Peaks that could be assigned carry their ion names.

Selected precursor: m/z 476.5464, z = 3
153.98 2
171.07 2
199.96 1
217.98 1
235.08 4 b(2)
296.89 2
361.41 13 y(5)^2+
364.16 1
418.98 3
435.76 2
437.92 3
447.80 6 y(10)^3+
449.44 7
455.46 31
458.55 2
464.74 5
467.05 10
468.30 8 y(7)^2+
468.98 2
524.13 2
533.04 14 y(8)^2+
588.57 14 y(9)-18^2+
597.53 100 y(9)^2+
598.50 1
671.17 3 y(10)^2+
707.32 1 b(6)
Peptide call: SM[Oxidation]EEVDENFRR [near certain]
Precursor mass error: +1.9 ppm
Explained intensity: 68%
Cleavages seen: 5 of 10
Neutral mass: 1426.617 Da
Order not fixed by the main ion series: V5-D6, E7-R11

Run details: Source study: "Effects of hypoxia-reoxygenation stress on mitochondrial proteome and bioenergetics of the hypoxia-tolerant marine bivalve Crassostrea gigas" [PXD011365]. The biological material was derived from Magallana gigas. Sample conditions: material: gill mitochondria. Protease used: trypsin. Precursor fragmentation: CID. MS2 resolution: low (0.5 m/z tolerance).